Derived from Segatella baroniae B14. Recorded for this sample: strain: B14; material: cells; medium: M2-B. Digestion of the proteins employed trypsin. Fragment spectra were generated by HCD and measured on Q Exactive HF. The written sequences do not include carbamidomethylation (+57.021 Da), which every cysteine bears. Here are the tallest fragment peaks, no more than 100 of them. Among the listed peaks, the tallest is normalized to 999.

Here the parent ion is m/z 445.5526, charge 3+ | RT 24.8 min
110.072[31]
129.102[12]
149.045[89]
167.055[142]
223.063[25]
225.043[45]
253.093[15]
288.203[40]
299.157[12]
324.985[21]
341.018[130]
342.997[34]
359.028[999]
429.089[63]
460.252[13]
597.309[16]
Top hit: DHDEIKHGDIR
Certainty: 0.90
Molecular formula: C55H87N19O20; Calculated mass: 1333.6375 Da; Error: -1.1 ppm; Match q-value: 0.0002; Source protein: Peptidase T (pepT, D8DUS1); Organism: Segatella baroniae
Matched peaks: 110.072 (immonium H); 253.093 (b_2); 288.203 (y_2); 299.157 (y_5++); 460.252 (y_4); 597.309 (y_5)